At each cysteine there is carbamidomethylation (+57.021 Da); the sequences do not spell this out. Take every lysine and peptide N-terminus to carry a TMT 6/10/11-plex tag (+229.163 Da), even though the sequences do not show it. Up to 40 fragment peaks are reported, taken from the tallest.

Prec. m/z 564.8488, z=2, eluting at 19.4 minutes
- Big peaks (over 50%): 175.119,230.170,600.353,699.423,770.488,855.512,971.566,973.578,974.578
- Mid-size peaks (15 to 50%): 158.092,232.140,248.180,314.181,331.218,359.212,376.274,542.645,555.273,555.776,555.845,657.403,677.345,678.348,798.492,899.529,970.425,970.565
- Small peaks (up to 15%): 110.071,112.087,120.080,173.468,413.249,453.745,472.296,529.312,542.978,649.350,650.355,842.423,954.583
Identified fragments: 175.12: y1 +R, 657.40: y7, 770.49: y8 +L, 359.21: b1 +E, 472.30: b2 +L, 529.31: b3 +G, 600.35: b4 +A, 699.42: b5 +V, 798.49: b6 +V, 855.51: b7 +G, 954.58: b8 +V, 158.09: y1-NH3, 314.18: y3-NH3, 413.25: y4-NH3, 331.22: a1, 555.85: prec-H2O 2+, 112.09: R-NH3 immonium, 230.17: cleaved tag
Candidate: ELGAVVGVR (prob. 0.99)
Modifications: only the fixed ones
Calculated monoisotopic mass: 1127.6865 Da
Intensity explained: 53%
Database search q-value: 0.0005
Organism: Chaetomium thermophilum
Observed mass: 1127.683 Da
Stretches of unproven order: none

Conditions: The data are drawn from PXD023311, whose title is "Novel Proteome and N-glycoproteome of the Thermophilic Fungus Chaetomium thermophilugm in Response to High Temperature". Organism(s): Thermochaetoides thermophila. The sample: strain: CGMCC 3.17990; material: mycelium; medium: CCM medium; time: 3 days growth; temperature: 30, 50 and 55 °C mixed in one TMT set; fraction: 10. Protease used: trypsin. Peptides were fragmented with HCD and the spectra were recorded on Q Exactive Plus.